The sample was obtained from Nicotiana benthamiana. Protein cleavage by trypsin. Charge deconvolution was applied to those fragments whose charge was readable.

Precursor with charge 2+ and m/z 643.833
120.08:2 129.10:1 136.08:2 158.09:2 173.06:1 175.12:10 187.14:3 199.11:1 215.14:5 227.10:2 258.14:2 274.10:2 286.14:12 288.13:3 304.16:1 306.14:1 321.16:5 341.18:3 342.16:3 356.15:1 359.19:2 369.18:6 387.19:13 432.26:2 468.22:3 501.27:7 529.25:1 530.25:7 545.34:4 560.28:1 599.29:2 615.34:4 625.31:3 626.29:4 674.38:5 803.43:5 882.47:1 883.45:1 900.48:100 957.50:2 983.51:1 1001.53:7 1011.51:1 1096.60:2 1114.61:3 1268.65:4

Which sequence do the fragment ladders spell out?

Precursor m/z 643.833, charge 2+, neutral mass 1285.651 Da.

y ladder from the C-terminus, baseline water + proton = 19.018:
y1 175.12: +156.10 = R
y2 304.16: +129.04 = E
y3 432.26: +128.10 = K
y4 545.34: +113.08 = L/I
y5 674.38: +129.04 = E
y6 803.43: +129.05 = E
y7 900.48: +97.05 = P
y8 1001.53: +101.05 = T
y9 1114.61: +113.08 = L/I
Difference between MH+ and the last y ion: 172.05 = a gap that may be D + G (this step gives no order)

In the b series, reading runs from the N-terminus and begins at a proton (1.007):
b2 173.06: +172.05 = a gap that may be D + G (this step gives no order)
b3 286.14: +113.08 = L/I
b4 387.19: +101.05 = T

Reading, N- to C-terminus: {172.05}LTPEELKER (unresolved stretches are given as masses). Any L could be I.

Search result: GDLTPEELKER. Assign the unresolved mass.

Gap 172.05 -> GD (172.048)
Total: 1285.651 Da calculated, 1285.651 Da from the precursor.

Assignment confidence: 0.99
Fragment assignments: 900.48 y7, 387.19 b4, 286.14 b3, 175.12 y1, 1001.53 y8, 501.27 y8++, 369.18 b4-H2O, 215.14 LT internal, 674.38 y5, 803.43 y6, 545.34 y4, 1114.61 y9, 187.14 LT-CO internal, 258.14 a3, 1096.60 y9-H2O, 432.26 y3, 359.19 a4, 227.10 PE internal, 158.09 y1-NH3, 883.45 y7-NH3, 356.15 PEE internal, 304.16 y2, 199.11 TP internal, 173.06 b2, 882.47 y7-H2O